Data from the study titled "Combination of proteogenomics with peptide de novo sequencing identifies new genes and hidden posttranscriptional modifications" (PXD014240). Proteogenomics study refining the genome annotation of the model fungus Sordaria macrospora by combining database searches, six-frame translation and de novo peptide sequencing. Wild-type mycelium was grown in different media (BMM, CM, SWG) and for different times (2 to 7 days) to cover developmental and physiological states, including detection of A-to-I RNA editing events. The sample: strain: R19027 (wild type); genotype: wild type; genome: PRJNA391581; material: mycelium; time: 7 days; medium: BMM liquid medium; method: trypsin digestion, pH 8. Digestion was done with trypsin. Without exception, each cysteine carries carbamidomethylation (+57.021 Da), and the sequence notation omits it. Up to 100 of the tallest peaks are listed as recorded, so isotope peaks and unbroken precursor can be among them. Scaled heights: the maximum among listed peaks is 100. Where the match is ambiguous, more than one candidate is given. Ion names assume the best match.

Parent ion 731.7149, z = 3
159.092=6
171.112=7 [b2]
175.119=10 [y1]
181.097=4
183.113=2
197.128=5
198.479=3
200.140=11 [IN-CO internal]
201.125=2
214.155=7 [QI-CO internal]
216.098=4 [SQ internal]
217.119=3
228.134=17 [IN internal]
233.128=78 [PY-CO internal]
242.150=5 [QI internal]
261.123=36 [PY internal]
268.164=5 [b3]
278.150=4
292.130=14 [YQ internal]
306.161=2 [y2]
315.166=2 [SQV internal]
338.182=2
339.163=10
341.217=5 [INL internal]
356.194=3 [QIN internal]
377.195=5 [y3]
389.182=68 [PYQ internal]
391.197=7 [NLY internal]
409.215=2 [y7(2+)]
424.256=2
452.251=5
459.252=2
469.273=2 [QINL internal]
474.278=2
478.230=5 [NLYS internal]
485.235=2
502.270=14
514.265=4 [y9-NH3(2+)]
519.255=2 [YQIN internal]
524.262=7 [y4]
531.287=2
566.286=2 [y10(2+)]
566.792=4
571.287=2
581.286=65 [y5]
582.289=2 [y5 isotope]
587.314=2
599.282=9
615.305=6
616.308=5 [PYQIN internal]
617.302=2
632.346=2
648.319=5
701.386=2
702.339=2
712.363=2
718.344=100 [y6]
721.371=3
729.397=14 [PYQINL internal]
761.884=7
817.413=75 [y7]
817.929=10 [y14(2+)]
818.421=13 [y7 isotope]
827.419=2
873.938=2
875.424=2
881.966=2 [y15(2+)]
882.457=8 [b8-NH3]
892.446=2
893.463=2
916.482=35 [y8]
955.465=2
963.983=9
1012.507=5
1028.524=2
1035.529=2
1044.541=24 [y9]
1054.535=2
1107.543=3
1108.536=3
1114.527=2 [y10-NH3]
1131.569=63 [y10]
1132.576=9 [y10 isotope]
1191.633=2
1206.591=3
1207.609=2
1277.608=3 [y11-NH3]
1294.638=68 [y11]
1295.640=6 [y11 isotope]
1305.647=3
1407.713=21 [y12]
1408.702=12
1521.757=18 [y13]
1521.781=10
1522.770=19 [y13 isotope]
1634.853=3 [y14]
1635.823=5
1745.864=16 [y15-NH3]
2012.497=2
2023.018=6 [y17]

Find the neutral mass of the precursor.
Applying (m/z − 1.00728) × 3 yields 2192.123 Da.

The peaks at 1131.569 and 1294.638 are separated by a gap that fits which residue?
It works out to 163.069, which fits tyrosine (Y) (residue mass 163.063).

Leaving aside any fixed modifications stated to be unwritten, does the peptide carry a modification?
Modifications to report: none.

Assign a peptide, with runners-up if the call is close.
GLPYQINLYSQVVHGFAMR
How sure: 99%

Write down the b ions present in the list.
b2 and b3.

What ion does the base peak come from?
That peak, m/z 718.344, is y6: the last 6 residues (HGFAMR), charge 1+.